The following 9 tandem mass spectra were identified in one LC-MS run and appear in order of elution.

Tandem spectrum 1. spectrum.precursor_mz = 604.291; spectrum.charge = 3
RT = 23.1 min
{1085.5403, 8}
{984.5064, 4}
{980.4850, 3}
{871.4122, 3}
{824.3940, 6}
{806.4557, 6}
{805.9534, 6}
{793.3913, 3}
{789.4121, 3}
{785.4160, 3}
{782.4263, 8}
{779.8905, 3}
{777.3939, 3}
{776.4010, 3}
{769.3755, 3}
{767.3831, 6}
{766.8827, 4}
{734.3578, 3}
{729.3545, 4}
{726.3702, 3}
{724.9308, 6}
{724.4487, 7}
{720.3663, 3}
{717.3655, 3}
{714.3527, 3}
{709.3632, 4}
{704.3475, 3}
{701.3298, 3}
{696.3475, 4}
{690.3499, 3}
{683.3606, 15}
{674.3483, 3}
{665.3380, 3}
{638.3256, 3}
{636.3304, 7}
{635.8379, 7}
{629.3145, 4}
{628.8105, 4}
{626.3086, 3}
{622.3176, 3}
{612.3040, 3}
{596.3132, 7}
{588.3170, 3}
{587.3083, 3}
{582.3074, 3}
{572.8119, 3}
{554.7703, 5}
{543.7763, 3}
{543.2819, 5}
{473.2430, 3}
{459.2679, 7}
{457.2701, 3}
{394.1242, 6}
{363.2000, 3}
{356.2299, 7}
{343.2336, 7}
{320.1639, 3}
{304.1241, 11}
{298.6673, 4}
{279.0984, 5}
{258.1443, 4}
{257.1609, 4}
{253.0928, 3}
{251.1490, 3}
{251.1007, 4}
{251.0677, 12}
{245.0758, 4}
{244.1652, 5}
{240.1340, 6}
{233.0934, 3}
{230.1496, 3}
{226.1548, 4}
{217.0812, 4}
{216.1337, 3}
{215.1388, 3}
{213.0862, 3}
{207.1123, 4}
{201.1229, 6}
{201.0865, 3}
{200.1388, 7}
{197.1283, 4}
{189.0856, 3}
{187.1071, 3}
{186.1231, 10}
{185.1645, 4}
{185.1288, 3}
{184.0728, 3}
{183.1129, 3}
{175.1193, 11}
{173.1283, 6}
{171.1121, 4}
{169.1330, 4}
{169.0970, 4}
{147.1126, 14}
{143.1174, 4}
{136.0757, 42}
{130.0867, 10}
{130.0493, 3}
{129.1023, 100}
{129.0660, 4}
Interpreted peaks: 175.12 is y1+; 459.27 is y4+; 298.67 is y5++; 683.36 is y6+; 782.43 is y7+; 984.51 is y9+; 1085.54 is y10+; 543.28 is y10++; 635.84 is y12++; 709.36 is y13++; 766.88 is y14++; 824.39 is y15++; 279.10 is b2+; 394.12 is b3+; 251.10 is a2+; 136.08 is imm Y; 767.38 is y14++ isotope
Top candidate: YDDFGKTCVVSHNGLR
Assignment confidence: fairly confident, 90%
Observed mass: 1809.851 Da

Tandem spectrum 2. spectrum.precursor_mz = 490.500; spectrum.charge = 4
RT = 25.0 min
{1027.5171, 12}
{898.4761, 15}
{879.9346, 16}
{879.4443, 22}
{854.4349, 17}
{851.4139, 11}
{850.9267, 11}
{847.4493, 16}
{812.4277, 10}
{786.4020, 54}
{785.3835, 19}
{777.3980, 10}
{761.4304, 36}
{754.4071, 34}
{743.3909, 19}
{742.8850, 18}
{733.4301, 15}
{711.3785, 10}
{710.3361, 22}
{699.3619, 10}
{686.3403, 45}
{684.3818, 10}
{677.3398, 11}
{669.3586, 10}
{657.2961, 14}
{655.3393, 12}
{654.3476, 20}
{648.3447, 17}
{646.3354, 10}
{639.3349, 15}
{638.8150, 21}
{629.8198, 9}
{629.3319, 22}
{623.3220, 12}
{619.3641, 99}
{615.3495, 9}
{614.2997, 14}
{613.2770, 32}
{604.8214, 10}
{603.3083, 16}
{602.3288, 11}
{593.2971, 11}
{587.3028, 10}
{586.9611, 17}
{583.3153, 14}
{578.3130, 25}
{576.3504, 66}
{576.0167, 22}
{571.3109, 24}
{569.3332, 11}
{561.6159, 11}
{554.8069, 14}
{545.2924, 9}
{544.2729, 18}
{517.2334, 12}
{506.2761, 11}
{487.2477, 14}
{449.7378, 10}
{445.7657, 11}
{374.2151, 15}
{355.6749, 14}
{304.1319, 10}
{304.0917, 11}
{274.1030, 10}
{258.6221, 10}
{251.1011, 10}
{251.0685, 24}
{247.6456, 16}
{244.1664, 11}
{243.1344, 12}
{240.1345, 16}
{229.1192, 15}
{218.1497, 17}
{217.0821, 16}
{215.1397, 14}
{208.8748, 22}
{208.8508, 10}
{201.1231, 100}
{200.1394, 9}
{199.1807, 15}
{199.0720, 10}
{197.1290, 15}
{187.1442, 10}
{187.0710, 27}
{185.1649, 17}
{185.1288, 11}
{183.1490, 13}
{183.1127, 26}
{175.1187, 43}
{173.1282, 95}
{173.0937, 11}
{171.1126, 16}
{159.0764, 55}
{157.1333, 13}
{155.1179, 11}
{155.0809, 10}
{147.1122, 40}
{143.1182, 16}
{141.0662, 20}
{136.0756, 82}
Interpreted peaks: 147.11 is y1+; 657.30 is y5+; 785.38 is y6+; 898.48 is y7+; 449.74 is y7++; 1027.52 is y8+; 578.31 is y9++; 686.34 is y11++; 742.89 is y12++; 786.40 is y13++; 850.93 is y14++; 879.44 is y15++; 201.12 is b2+; 587.30 is b6+; 654.35 is y11-CH4SO++; 677.34 is y11-H2O++; 754.41 is y13-CH4SO++; 777.40 is y13-H2O++; 183.11 is b2-H2O+; 240.13 is b3-H2O+; 173.13 is a2+; 274.10 is int. GES; 743.39 is y12++ isotope
Top candidate: VTGESLSEKELKDM[Oxidation]FTK with an M+1 precursor
Assignment confidence: confident, 99%
Modified residues: oxidation on M14; Formula: C84H140N20O31S; Bonds covered: 11 of 16; Protein: EF-hand domain-containing protein (pdam_00011430, A0A3M6URJ8); Observed mass: 1957.971 Da (M+1 peak)

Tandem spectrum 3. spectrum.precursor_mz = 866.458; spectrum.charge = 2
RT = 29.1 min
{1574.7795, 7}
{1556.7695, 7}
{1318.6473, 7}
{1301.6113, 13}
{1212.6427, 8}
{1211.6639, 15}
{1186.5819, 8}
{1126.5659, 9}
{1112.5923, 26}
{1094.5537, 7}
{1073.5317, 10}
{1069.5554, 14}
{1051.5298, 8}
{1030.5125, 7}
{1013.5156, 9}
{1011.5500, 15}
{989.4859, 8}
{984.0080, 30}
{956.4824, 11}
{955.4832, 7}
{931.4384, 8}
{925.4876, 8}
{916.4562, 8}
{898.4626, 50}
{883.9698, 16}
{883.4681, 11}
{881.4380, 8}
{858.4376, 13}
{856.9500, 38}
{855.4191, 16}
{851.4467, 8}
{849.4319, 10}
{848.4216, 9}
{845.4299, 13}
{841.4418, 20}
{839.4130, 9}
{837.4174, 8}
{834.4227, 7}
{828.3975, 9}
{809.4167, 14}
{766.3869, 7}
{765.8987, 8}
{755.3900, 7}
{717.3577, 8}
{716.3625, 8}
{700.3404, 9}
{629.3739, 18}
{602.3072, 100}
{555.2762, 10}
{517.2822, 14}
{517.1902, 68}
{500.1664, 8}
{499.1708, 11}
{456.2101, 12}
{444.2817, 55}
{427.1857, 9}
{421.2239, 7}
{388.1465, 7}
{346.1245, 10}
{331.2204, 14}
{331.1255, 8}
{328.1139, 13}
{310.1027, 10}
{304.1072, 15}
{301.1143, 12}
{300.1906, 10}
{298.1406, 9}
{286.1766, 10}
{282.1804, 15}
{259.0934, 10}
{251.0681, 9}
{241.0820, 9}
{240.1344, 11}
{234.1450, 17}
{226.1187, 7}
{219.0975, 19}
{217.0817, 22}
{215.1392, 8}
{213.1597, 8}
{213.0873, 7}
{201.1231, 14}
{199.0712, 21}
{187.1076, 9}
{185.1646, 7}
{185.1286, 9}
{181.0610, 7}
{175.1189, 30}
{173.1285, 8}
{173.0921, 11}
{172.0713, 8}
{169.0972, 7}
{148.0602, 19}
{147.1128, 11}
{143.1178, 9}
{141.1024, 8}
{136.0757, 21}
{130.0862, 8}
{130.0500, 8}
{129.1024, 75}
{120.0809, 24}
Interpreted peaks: 175.12 is y1+; 331.22 is y2+; 517.28 is y4+; 717.36 is y6+; 845.43 is y7+; 916.46 is y8+; 602.31 is y11++; 1318.65 is y12+; 716.36 is y13++; 765.90 is y14++; 809.42 is y15++; 201.12 is b2+; 300.19 is b3+; 1556.77 is b15+; 700.34 is y6-NH3+; 828.40 is y7-NH3+; 898.46 is y8-H2O+; 1011.55 is y9-H2O+; 1186.58 is y11-NH3+; 1301.61 is y12-NH3+; 282.18 is b3-H2O+; 173.13 is a2+; 856.95 is parent-H2O++
Top candidate: ISVLDSSLAQAEGERR with an M+1 precursor
Assignment confidence: confident, 99%
Modified residues: none; Formula: C71H123N23O27; Bonds covered: 11 of 15; Protein: Rootletin-like coiled-coil domain-containing protein (pdam_00009995, A0A3M6V0K0); Observed mass: 1730.901 Da (M+1 peak)

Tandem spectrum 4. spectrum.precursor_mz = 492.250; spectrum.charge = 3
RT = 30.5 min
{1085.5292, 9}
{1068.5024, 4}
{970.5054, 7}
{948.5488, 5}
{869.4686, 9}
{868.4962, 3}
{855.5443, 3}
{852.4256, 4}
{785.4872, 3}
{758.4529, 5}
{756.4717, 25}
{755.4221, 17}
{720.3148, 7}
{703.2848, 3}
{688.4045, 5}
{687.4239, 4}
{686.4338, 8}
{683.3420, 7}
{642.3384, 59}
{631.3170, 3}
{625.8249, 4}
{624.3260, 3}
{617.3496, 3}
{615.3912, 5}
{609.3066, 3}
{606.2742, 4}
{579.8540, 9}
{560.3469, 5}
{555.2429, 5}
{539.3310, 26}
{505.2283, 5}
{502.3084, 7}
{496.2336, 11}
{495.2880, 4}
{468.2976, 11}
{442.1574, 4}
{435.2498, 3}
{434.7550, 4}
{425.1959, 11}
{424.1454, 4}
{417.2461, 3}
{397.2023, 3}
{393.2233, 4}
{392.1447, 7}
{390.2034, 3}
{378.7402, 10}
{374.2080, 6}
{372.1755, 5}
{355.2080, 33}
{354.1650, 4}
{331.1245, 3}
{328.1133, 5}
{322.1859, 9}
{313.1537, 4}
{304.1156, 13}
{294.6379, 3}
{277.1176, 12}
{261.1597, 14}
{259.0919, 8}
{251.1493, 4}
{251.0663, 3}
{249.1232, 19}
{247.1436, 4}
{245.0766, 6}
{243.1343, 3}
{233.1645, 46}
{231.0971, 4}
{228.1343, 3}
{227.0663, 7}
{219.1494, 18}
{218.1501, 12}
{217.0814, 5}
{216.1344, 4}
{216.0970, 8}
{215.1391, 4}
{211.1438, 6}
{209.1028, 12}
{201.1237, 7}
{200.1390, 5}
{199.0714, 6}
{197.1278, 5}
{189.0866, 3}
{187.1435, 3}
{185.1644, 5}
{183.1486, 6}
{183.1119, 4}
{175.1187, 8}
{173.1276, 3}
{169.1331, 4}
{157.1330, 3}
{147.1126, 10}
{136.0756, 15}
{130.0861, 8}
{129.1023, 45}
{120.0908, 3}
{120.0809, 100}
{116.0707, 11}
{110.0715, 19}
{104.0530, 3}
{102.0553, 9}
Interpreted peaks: 147.11 is y1+; 218.15 is y2+; 355.21 is y3+; 468.30 is y4+; 539.33 is y5+; 642.34 is y6+; 755.42 is y7+; 869.47 is y8+; 970.51 is y9+; 1085.53 is y10+; 261.16 is b2+; 390.20 is b3+; 505.23 is b4+; 606.27 is b5+; 720.31 is b6+; 129.10 is y1-H2O+; 130.09 is y1-NH3+; 200.14 is y2-H2O+; 201.12 is y2-NH3+; 313.15 is y6-NH3++; 852.43 is y8-NH3+; 1068.50 is y10-NH3+; 703.28 is b6-NH3+; 233.16 is a2+; 189.09 is int. DT-CO; 199.07 is int. DT-H2O; 209.10 is int. HA; 216.10 is int. TN; 217.08 is int. DT; 227.07 is int. ED-H2O; 228.13 is int. NL; 245.08 is int. ED; 249.12 is int. FE-CO; 251.15 is int. IH; 277.12 is int. FE; 322.19 is int. AIH; 331.12 is int. DTN; 392.14 is int. FED; 393.22 is int. AIHA; 425.20 is int. CAIH; 102.06 is imm E; 110.07 is imm H; 120.08 is imm F
Top candidate: LFEDTNLCAIHAK
Assignment confidence: fairly confident, 90%
Observed mass: 1473.728 Da

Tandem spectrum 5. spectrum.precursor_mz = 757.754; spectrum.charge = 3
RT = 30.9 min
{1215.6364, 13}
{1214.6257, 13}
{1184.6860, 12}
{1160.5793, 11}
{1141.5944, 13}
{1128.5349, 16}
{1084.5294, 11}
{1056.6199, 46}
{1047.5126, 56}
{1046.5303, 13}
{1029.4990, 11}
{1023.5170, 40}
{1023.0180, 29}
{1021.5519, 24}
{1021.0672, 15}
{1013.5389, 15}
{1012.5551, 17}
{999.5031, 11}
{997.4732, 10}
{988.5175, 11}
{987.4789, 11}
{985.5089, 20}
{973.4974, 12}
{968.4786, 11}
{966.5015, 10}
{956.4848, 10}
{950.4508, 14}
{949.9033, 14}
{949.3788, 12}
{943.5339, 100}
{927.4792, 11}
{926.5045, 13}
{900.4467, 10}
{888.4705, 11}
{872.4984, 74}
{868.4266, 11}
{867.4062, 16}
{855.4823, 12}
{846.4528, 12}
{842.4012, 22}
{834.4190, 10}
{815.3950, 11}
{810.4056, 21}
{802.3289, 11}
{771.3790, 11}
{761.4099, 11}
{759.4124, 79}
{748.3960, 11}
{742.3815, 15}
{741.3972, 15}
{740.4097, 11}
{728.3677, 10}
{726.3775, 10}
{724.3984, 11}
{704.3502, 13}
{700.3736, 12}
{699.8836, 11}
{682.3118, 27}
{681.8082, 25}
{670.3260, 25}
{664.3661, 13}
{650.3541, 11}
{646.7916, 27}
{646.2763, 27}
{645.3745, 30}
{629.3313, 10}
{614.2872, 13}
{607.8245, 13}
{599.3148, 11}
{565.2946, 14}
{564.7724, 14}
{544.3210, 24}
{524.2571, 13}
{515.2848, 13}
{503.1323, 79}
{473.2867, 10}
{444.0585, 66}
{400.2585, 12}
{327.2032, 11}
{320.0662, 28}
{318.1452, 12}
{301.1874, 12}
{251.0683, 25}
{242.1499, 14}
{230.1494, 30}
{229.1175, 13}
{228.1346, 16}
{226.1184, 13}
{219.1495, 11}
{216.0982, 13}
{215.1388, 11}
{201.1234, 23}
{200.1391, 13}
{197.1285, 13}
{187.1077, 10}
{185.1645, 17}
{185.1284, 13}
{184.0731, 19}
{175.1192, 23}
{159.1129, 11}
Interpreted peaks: 175.12 is y1+; 473.29 is y4+; 544.32 is y5+; 645.37 is y6+; 759.41 is y7+; 872.50 is y8+; 943.53 is y9+; 1056.62 is y10+; 1184.69 is y11+; 1021.07 is y19++; 230.15 is b2+; 301.19 is b3+; 400.26 is b4+; 515.28 is b5+; 629.33 is b6+; 973.50 is b9+; 607.82 is b11++; 664.37 is b12++; 699.88 is b13++; 741.40 is y7-H2O+; 742.38 is y7-NH3+; 926.50 is y9-NH3+; 1012.56 is y19-NH3++; 599.31 is b11-NH3++
Top candidate: TKAVDNKTDLQIALNTAQLGR with an M+1 precursor
Assignment confidence: confident, 99%
Modified residues: none; Formula: C96H168N30O33; Bonds covered: 15 of 20; Observed mass: 2270.240 Da (M+1 peak)

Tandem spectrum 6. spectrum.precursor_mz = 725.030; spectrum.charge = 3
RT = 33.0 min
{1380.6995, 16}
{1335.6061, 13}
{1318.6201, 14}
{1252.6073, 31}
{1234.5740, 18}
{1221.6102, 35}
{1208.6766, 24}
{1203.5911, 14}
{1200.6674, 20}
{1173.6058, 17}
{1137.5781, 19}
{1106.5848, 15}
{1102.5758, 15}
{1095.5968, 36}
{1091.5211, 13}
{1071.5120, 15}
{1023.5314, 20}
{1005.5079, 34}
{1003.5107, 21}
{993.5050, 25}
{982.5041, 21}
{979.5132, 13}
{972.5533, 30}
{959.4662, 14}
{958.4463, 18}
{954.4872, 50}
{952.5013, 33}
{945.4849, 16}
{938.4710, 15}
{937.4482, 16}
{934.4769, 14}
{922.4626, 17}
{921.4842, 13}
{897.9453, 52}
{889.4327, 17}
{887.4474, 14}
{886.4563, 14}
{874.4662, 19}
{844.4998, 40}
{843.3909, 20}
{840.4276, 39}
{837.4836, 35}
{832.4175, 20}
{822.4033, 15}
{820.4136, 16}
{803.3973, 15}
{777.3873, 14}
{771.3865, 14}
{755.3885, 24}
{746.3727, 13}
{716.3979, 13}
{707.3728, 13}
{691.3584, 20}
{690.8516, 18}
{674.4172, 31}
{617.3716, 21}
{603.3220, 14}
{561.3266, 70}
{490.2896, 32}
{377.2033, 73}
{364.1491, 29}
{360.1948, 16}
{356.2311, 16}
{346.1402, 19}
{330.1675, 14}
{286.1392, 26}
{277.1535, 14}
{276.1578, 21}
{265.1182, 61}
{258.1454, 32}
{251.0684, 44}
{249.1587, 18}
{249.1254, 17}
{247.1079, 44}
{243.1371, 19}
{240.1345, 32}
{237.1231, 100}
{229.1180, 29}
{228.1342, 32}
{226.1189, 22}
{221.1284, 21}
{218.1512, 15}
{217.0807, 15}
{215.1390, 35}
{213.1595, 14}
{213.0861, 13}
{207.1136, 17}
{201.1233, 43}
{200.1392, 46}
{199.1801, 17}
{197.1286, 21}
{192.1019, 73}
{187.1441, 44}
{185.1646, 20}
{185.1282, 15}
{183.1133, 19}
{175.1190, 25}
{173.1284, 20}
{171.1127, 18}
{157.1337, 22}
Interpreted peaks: 276.16 is y2+; 377.20 is y3+; 490.29 is y4+; 561.33 is y5+; 674.42 is y6+; 837.48 is y7+; 952.50 is y8+; 1023.53 is y9+; 1137.58 is y10+; 1252.61 is y11+; 1380.70 is y12+; 690.85 is y12++; 755.39 is y13++; 840.43 is y15++; 897.95 is y16++; 954.49 is y17++; 265.12 is b2+; 1335.61 is b12+; 258.15 is y2-H2O+; 934.48 is y8-H2O+; 746.37 is y13-H2O++; 803.40 is y14-NH3++; 945.48 is y17-H2O++; 247.11 is b2-H2O+; 360.19 is b3-H2O+; 889.43 is b16-H2O++; 237.12 is a2+; 286.14 is int. IDG; 330.17 is int. TID; 691.36 is y12++ isotope
Top candidate: YTIDGLEKDNADYIAITEK with an M+1 precursor
Assignment confidence: confident, 99%
Modified residues: none; Formula: C96H150N22O35; Bonds covered: 15 of 18; Protein: Uncharacterized protein (pdam_00001018, A0A3M6T619); Observed mass: 2172.068 Da (M+1 peak)

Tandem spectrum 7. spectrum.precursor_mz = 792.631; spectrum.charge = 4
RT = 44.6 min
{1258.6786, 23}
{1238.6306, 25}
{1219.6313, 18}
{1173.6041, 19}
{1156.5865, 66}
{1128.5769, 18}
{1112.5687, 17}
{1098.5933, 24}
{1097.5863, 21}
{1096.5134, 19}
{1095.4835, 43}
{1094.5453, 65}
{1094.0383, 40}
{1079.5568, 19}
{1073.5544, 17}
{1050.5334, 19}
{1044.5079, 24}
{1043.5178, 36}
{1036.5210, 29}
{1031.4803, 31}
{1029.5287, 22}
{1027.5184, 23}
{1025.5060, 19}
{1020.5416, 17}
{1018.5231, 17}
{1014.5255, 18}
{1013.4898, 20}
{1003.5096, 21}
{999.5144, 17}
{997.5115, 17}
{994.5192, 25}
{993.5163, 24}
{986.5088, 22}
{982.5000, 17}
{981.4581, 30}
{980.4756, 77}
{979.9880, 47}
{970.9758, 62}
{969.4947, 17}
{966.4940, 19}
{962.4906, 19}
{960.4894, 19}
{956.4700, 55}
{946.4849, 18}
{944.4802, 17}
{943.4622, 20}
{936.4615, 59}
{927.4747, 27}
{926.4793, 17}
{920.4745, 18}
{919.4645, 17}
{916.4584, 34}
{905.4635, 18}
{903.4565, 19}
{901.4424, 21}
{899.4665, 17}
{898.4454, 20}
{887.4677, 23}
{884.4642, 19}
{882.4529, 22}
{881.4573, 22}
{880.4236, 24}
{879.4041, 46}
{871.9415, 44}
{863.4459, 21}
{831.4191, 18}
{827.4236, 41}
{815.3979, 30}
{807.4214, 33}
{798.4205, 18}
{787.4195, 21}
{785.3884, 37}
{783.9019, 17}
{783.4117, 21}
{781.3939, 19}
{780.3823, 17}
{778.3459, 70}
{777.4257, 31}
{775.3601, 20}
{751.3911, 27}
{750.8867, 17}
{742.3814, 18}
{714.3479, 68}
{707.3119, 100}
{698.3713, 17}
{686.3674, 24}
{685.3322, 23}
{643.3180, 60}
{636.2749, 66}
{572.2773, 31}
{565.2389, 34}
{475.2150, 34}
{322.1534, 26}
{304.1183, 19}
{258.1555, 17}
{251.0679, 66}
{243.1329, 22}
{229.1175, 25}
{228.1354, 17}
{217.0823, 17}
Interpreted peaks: 322.15 is y2+; 565.24 is y4+; 636.27 is y5+; 707.31 is y6+; 778.35 is y7+; 879.40 is y8+; 1095.48 is y10+; 714.35 is b6+; 827.42 is b7+; 956.47 is b8+; 1043.52 is b9+; 1156.59 is b10+; 686.37 is b12++; 750.89 is b13++; 807.42 is b14++; 871.94 is b15++; 936.46 is b16++; 979.99 is b17++; 1036.52 is b18++; 1094.04 is b19++; 572.28 is y5-CH4SO+; 643.32 is y6-CH4SO+; 815.40 is y8-CH4SO+; 1031.48 is y10-CH4SO+; 1025.51 is b9-H2O+; 742.38 is b13-NH3++; 798.42 is b14-H2O++; 863.45 is b15-NH3++; 927.47 is b16-H2O++; 970.98 is b17-H2O++; 1027.52 is b18-H2O++; 258.16 is a2+; 217.08 is int. ES; 229.12 is int. ID; 243.13 is int. EL; 751.39 is b13++ isotope; 1094.55 is b19++ isotope
Top candidate: RELGEELESLKSELEESIDTTAAAQDM[Oxidation]R with an M+1 precursor
Assignment confidence: confident, 99%
Modified residues: oxidation on M27; Formula: C129H216N36O54S; Bonds covered: 19 of 27; Observed mass: 3166.495 Da (M+1 peak)

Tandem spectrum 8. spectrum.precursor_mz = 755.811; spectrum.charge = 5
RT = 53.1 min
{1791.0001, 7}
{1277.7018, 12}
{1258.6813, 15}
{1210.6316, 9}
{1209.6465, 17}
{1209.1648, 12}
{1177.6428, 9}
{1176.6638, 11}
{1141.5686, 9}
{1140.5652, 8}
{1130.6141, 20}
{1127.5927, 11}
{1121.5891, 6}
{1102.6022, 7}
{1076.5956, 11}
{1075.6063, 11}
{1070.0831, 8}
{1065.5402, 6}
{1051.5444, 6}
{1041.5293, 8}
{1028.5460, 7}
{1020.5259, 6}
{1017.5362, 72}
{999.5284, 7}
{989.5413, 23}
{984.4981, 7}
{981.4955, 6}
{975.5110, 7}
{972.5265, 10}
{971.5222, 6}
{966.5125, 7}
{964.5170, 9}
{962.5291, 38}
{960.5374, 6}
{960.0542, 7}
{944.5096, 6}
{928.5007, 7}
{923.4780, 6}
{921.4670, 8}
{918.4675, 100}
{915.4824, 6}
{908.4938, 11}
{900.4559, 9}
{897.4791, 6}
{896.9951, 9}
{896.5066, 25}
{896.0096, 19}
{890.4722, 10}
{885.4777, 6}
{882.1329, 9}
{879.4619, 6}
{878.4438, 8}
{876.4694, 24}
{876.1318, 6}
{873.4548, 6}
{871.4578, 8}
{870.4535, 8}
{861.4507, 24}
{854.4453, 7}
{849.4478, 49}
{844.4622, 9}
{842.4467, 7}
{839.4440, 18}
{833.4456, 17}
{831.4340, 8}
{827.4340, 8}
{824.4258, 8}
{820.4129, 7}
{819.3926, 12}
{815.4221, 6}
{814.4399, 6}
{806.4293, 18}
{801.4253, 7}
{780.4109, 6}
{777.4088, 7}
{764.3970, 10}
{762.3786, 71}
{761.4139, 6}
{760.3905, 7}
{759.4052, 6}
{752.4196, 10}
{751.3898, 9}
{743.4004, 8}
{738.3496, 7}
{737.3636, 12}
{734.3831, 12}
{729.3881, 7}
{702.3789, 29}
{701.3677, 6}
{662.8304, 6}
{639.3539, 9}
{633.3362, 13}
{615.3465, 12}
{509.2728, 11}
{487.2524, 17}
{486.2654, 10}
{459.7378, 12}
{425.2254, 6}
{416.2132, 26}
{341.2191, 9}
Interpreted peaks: 416.21 is y4+; 487.25 is y5+; 615.35 is y6+; 702.38 is y7+; 849.45 is y8+; 425.23 is y8++; 962.53 is y9+; 1075.61 is y10+; 1176.66 is y11+; 1277.70 is y12+; 639.35 is y12++; 1791.00 is y17+; 896.01 is y17++; 960.05 is y18++; 1070.08 is y20++; 1127.59 is y21++; 806.43 is y22+++; 839.44 is y23+++; 882.13 is y24+++; 486.27 is b4+; 633.34 is b5+; 762.38 is b6+; 861.45 is b7+; 918.47 is b8+; 459.74 is b8++; 1017.54 is b9+; 509.27 is b9++; 1130.61 is b10+; 1258.68 is b11+; 831.43 is y8-H2O+; 944.51 is y9-H2O+; 900.46 is b8-H2O+; 999.53 is b9-H2O+; 734.38 is a6+; 833.45 is a7+; 890.47 is a8+; 989.54 is a9+; 341.22 is int. VLQ; 896.51 is y17++ isotope
Top candidate: LRTDFEVGVLQVYDGYKPFLGVTTLLFSKAPDGK with an M+1 precursor
Assignment confidence: confident, 98%
Modified residues: none; Formula: C177H273N41O50; Bonds covered: 22 of 33; Observed mass: 3774.019 Da (M+1 peak)

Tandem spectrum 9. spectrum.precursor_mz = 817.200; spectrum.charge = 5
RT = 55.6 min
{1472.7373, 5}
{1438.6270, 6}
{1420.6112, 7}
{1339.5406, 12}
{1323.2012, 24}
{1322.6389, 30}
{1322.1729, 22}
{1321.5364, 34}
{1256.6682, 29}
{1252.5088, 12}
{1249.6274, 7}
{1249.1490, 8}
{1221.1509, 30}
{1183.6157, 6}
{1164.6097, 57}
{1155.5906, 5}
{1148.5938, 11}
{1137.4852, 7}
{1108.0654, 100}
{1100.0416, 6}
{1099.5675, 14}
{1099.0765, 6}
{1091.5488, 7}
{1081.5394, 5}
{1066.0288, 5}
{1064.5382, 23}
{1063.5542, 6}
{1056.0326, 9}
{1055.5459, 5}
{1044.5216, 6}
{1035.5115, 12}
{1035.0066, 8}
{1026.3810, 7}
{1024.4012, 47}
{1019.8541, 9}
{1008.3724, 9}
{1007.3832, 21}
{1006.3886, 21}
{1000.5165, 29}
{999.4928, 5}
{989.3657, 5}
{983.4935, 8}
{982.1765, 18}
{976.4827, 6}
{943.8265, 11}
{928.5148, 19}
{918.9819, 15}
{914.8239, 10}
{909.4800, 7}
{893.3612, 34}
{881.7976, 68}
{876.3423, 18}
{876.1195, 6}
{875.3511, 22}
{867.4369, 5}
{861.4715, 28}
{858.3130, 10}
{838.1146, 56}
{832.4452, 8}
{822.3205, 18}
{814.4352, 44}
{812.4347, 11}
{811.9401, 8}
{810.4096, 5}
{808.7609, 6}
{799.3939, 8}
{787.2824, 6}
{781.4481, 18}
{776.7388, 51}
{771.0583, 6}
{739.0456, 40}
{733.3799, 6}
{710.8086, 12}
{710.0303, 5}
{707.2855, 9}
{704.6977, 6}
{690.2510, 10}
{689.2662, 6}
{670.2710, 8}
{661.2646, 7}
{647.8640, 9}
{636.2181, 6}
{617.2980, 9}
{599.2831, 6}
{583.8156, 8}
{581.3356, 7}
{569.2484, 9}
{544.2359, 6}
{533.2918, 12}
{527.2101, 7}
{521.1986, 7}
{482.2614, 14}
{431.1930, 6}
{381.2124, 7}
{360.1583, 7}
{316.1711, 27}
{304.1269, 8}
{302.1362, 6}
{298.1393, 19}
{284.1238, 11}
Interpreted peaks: 381.21 is y3+; 482.26 is y4+; 581.34 is y5+; 781.45 is y7+; 928.51 is y8+; 533.29 is y9++; 583.82 is y10++; 647.86 is y11++; 811.94 is y14++; 861.47 is y15++; 918.98 is y16++; 1000.52 is y17++; 1064.54 is y18++; 710.03 is y18+++; 1108.07 is y19++; 739.05 is y19+++; 1164.61 is y20++; 776.74 is y20+++; 1221.15 is y21++; 814.44 is y21+++; 1256.67 is y22++; 838.11 is y22+++; 1322.17 is y23++; 881.80 is y23+++; 914.82 is y24+++; 943.83 is y25+++; 1472.74 is y26++; 982.18 is y26+++; 1019.85 is y27+++; 1063.55 is y28+++; 544.24 is b6+; 707.29 is b7+; 822.32 is b8+; 893.36 is b9+; 1024.40 is b10+; 1137.49 is b11+; 1252.51 is b12+; 1339.54 is b13+; 1438.63 is b14+; 1148.59 is y10-H2O+; 1055.55 is y18-H2O++; 1056.03 is y18-NH3++; 1099.08 is y19-H2O++; 1099.57 is y19-NH3++; 1155.59 is y20-H2O++; 527.21 is b6-NH3+; 875.35 is b9-H2O+; 876.34 is b9-NH3+; 1006.39 is b10-H2O+; 1007.38 is b10-NH3+; 1321.54 is b13-H2O+; 1420.61 is b14-H2O+; 284.12 is int. DSV-H2O; 302.14 is int. DSV; 316.17 is int. AML; 360.16 is int. MLD; 431.19 is int. DAML; 812.43 is y14++ isotope
Top candidate: SVGADNYDAMLDSVMALISQYDVGRDKTHFSIVTYAK with an M+1 precursor
Assignment confidence: confident, 99%
Modified residues: none; Formula: C179H278N46O59S2; Bonds covered: 26 of 36; Protein: VWFA domain-containing protein (PMEA_00009234, A0AAU9WQ06); Observed mass: 4080.964 Da (M+1 peak)

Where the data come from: In terms of species, the sample is from Pocillopora acuta. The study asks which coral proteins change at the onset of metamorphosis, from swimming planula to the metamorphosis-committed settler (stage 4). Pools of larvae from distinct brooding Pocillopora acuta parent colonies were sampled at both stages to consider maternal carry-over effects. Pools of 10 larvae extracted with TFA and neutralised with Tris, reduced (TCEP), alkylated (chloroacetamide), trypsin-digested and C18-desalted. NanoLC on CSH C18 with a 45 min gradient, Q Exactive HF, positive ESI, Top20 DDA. The sample: material: whole larvae (pool of 10); time: planula larva. Proteolysis was carried out with trypsin. Mass spectrometer: Q Exactive HF. Fragmentation method: HCD.